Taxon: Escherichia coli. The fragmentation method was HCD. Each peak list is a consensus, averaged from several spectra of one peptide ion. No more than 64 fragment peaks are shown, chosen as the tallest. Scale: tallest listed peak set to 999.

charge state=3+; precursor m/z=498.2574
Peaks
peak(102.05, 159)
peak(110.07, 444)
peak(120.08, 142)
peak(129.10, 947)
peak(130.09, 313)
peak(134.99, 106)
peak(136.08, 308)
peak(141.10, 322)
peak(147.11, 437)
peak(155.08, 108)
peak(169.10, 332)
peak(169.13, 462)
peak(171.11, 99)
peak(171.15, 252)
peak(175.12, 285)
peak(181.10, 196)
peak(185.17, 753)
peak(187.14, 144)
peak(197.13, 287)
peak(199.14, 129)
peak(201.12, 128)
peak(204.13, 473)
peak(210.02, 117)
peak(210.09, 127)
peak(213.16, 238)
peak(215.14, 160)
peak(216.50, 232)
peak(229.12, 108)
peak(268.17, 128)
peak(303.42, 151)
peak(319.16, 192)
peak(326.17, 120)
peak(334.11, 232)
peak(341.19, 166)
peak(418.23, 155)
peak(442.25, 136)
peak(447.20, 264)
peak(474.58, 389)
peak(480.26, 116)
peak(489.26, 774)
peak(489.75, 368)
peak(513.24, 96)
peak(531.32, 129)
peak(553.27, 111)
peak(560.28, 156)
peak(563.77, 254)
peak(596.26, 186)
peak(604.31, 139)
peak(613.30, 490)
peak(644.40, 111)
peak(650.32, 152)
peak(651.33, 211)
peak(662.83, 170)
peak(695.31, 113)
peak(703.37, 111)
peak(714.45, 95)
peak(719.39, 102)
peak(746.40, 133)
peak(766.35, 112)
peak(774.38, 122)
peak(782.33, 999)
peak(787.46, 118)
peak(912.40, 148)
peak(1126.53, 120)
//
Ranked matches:
1. APVVTIM[Dioxidation]GHVDHGK (confidence 99%)
Calculated mass: 1491.7504 Da; Cleavages seen: 9 of 13; Protein: Translation initiation factor IF-2 (infB, P0A705); Protein positions: 391-404
Peak annotations: y1-18 = 129.10 | y11(2+) = 613.30 | y2 = 204.13 | imm(H) = 110.07 | y1 = 147.11 | y13(3+) = 474.58 | b2 = 169.10 | a2 = 141.10 | y1-17 = 130.09 | y10(2+) = 563.77 | y12(2+) = 662.83 | y3 = 341.19 | y8 = 912.40 | y11-18(2+) = 604.31 | b3 = 268.17 | y10 = 1126.53 | y9(2+) = 513.24